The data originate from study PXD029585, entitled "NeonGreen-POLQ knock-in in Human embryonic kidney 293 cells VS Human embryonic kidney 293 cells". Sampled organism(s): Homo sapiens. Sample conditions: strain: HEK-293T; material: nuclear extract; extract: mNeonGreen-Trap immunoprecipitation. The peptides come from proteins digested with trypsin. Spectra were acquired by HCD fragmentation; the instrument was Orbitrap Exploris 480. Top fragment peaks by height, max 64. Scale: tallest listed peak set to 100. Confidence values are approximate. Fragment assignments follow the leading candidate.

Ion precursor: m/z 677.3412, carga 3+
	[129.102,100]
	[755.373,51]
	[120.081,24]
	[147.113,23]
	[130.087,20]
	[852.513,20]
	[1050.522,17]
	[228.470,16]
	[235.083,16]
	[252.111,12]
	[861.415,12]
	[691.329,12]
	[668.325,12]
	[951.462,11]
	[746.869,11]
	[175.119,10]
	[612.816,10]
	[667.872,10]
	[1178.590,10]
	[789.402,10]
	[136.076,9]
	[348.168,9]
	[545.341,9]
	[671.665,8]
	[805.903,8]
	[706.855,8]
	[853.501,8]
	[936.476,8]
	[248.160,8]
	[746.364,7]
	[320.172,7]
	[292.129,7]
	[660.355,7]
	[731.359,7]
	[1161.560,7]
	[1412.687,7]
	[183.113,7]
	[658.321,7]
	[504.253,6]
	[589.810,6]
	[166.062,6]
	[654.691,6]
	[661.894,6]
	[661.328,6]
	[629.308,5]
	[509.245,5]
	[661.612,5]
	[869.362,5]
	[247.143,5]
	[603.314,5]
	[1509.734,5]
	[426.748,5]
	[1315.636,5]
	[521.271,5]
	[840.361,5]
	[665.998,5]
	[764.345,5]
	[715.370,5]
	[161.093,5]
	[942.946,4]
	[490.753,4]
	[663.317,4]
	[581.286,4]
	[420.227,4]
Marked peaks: 120.081: immonium F; 129.102: y1-H2O; 130.087: y1-NH3; 136.076: immonium Y; 147.113: y1; 292.129: int(YQ); 420.227: b3; 490.753: b8++; 504.253: b4-NH3; 521.271: b4; 545.341: y4; 581.286: y9-NH3++; 658.321: y10++; 660.355: y5; 671.665: p-NH3+++; 706.855: y11++; 715.370: b6; 746.364: y12-H2O++; 746.869: y12-NH3++; 755.373: y12++; 789.402: y6; 805.903: y13++; 861.415: y14-NH3++; 936.476: y7; 942.946: y15-NH3++; 951.462: y15++; 1050.522: y8; 1161.560: y9-NH3; 1178.590: y9; 1315.636: y10; 1412.687: y11; 1509.734: y12
Suggested sequence: KYQTPPHQNFEDLERK
Certainty: firm, 99%
Next best: -
Elemental formula: C90H136N26O28
Monoisotopic mass: 2029.0017 Da
Error: +0.0 ppm
Share of listed intensity explained: 63%
Measured neutral mass: 2029.002 Da
Order not shown by the fragments: Y2-Q3, L13-R15